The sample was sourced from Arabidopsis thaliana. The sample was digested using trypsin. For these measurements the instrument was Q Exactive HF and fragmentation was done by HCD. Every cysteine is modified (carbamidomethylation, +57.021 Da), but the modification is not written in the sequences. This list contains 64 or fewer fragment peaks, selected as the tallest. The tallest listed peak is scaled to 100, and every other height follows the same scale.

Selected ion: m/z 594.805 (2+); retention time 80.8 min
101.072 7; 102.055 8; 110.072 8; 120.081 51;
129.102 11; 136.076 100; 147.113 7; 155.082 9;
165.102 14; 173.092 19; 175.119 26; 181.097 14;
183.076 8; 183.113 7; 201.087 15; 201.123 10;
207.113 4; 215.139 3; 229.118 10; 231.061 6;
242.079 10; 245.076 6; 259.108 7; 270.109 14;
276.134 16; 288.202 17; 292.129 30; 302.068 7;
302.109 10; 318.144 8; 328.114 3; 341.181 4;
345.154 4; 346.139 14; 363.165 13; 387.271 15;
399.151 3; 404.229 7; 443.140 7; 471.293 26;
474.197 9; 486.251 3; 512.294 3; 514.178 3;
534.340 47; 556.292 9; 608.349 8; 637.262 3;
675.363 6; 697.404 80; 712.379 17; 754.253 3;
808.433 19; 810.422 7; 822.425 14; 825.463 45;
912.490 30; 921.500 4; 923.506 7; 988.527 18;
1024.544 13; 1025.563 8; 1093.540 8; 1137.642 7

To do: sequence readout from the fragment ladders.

The 2+ precursor ion, m/z 594.805, has neutral mass 1187.595 Da.

y-ion ladder, read starting at the C-terminus, from H2O plus a proton (19.018):
y1 175.119: +156.101 = R
y2 288.202: +113.083 = L/I
y3 387.271: +99.069 = V
y4 534.340: +147.069 = F
y5 697.404: +163.064 = Y
y6 825.463: +128.059 = Q
y7 988.527: +163.064 = Y
From the final y ion to the whole peptide (MH+): 200.08 = possibly A + E

That gives {200.08}YQYFVLR; these steps do not settle the rest. Any L could be I.

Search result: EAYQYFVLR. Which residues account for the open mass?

The gap of 200.08 is EA, calculated 200.080.
The peptide's calculated mass is 1187.598 Da.

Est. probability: 0.99
Interpreted peaks:
- imm Q, 101.072
- a1, 102.055
- imm F, 120.081
- imm Y, 136.076
- a2, 173.092
- y1, 175.119
- b2-H2O, 183.076
- b2, 201.087
- y2, 288.202
- internal-YQ, 292.129
- b3-H2O, 346.139
- internal-AYQ, 363.165
- y3, 387.271
- b4-H2O, 474.197
- y7-NH3²⁺, 486.251
- y4, 534.340
- b5-H2O, 637.262
- y5, 697.404
- y6-NH3, 808.433
- y6, 825.463
- y7, 988.527